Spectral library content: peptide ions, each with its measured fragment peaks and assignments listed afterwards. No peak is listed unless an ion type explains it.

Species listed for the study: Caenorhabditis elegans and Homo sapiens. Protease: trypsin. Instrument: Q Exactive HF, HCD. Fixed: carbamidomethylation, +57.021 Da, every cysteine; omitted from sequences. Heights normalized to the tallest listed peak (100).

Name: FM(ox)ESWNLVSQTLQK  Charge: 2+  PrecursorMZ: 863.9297
mz:120.081 int:96 "imm. F"
mz:129.102 int:35 "y(1)-H2O"
mz:130.087 int:26 "y(1)-NH3"
mz:147.113 int:52 "y(1)"
mz:159.091 int:23 "imm. W"
mz:231.114 int:38 "b(2)-CH4SO"
mz:257.160 int:18 "y(2)-H2O"
mz:258.145 int:35 "y(2)-NH3"
mz:275.172 int:30 "y(2)"
mz:295.111 int:84 "b(2)"
mz:360.154 int:20 "b(3)-CH4SO"
mz:388.258 int:24 "y(3)"
mz:424.154 int:38 "b(3)"
mz:489.305 int:40 "y(4)"
mz:493.172 int:15 "b(4)-H2O"
mz:511.189 int:19 "b(4)"
mz:617.365 int:19 "y(5)"
mz:704.394 int:100 "y(6)"
mz:803.464 int:62 "y(7)"
mz:916.553 int:28 "y(8)"
mz:1030.592 int:46 "y(9)"
mz:1216.664 int:30 "y(10)"
mz:1303.694 int:24 "y(11)"
mz:1432.753 int:31 "y(12)"
Reliability: 99%